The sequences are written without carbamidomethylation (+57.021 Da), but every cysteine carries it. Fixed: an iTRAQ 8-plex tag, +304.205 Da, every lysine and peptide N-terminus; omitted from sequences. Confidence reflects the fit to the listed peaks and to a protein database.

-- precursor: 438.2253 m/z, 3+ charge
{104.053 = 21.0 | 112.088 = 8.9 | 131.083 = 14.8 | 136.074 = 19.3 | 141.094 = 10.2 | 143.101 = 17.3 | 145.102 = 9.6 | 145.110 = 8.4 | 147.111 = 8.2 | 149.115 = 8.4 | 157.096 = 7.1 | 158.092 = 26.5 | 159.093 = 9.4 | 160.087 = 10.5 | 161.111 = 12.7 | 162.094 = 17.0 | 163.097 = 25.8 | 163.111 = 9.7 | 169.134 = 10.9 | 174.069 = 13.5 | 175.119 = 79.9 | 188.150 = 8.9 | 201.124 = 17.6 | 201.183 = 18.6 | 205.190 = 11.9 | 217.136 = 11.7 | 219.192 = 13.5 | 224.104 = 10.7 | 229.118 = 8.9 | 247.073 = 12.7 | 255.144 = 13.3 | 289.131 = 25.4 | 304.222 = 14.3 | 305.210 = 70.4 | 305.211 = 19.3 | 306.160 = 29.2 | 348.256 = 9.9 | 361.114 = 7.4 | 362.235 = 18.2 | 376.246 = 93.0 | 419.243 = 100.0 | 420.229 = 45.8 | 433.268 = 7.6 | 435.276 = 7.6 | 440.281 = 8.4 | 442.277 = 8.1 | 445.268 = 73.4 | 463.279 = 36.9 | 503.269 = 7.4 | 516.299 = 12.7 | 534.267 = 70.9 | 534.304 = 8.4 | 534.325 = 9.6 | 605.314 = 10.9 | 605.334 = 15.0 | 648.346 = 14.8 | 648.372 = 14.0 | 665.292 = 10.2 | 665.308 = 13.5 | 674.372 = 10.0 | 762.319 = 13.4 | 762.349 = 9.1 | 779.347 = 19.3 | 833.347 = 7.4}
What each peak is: immonium M = 104.053; immonium R-17 = 112.088; y1-17 = 158.092; y1 = 175.119; DL-28 internal = 201.124; DL internal = 229.118; MD internal = 247.073; y2-17 = 289.131; intact tag = 305.211; y2 = 306.160; a1 = 348.256; NMD internal = 361.114; b1 = 376.246; y3 = 419.243; b2-18 = 445.268; b2 = 463.279; b3-18 = 516.299; y4 = 534.267; b3 = 534.325; b4 = 648.372; y5 = 665.308; y6-17 = 762.319; y6 = 779.347
Rank 1: ASANMDLMR (very strong, 99%)
Backbone bonds with an ion: 8 of 8
Protein match: Cytosol aminopeptidase (LAP3, A0ABI7ZES9)
Position in protein: 313-321
Species: Felis catus
Precursor neutral mass: 1311.654 Da

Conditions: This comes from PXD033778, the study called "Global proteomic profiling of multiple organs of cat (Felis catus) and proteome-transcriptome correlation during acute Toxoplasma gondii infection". Species of origin: Felis catus. Sample details: time: 7 days post-infection. Peptides were generated by digestion with trypsin. Spectra from TripleTOF 5600.